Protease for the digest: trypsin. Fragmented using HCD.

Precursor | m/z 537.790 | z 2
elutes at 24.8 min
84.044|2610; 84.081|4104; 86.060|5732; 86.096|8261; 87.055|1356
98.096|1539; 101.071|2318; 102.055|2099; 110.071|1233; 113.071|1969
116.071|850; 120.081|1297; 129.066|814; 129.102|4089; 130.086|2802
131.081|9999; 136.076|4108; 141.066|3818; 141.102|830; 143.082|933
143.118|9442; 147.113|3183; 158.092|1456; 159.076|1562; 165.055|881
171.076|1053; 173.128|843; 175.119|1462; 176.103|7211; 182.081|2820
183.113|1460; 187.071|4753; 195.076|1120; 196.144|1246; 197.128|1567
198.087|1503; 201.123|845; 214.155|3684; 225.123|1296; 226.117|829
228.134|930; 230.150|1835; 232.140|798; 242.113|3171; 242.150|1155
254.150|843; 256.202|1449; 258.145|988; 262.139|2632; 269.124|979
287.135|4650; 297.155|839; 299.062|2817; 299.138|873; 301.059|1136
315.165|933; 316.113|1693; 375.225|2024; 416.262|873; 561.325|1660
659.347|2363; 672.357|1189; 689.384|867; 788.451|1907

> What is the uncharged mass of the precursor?
Neutral mass: 1073.565 Da; formula: (m/z − 1.00728) × 2.

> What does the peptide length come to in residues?
Number of residues: 9.

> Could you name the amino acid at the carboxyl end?
The residue is lysine (K).

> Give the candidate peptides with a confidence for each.
  [Carbamidomethyl]-TQVQSVIDK	90%

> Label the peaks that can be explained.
[(147.113, "y1"), (262.139, "y2"), (375.225, "y3"), (561.325, "y5"), (689.384, "y6"), (788.451, "y7"), (159.076, "b1"), (287.135, "b2"), (129.102, "y1-H2O"), (130.086, "y1-NH3"), (672.357, "y6-NH3"), (269.124, "b2-H2O"), (131.081, "a1"), (297.155, "internal VQS-H2O"), (315.165, "internal VQS"), (84.044, "Imm-Q-NH3"), (84.081, "Imm-K-NH3"), (86.096, "Imm-L/I"), (101.071, "Imm-Q")]

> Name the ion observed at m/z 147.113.
Assignment for m/z 147.113: y1, i.e. the last residue (K), charge 1+.

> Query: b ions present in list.
b1 and b2.

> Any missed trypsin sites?
No.